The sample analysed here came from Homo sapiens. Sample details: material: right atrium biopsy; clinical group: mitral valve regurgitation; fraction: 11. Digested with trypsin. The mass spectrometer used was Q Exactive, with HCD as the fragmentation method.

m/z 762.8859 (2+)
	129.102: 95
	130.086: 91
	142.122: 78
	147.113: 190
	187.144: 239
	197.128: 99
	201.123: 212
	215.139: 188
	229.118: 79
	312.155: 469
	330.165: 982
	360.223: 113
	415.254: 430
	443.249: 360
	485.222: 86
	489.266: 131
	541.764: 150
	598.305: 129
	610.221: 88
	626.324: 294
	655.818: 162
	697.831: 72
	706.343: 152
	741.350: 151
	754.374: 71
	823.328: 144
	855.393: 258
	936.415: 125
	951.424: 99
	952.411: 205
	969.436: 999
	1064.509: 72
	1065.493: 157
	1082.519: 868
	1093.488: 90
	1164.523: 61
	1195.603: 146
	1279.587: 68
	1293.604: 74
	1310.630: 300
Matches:
* LTDIINNDHENVK, probability 99%
Modified residues: none
Molecular formula: C64H105N19O24
Backbone bonds with an ion: 12 of 12
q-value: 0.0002
From protein: Glycerol-3-phosphate dehydrogenase 1-like protein (GPD1L, Q8N335)
Protein positions: 52-64
Explained peaks:
	129.102: 95 y1-18
	130.086: 91 y1-17
	142.122: 78 ?
	147.113: 190 y1
	187.144: 239 a2
	197.128: 99 b2-18
	201.123: 212 int DI-28
	215.139: 188 b2
	229.118: 79 int DI
	312.155: 469 b3-18
	330.165: 982 b3
	360.223: 113 y3
	415.254: 430 a4
	443.249: 360 b4
	485.222: 86 y8^2+
	489.266: 131 y4
	541.764: 150 y9^2+
	598.305: 129 y10^2+
	610.221: 88 ?
	626.324: 294 y5
	655.818: 162 y11^2+
	697.831: 72 y12-17^2+
	706.343: 152 y12^2+
	741.350: 151 y6
	754.374: 71 prec-17^2+
	823.328: 144 ?
	855.393: 258 y7
	936.415: 125 ?
	951.424: 99 y8-18
	952.411: 205 y8-17
	969.436: 999 y8
	1064.509: 72 y9-18
	1065.493: 157 y9-17
	1082.519: 868 y9
	1093.488: 90 ?
	1164.523: 61 ?
	1195.603: 146 y10
	1279.587: 68 b11
	1293.604: 74 y11-17
	1310.630: 300 y11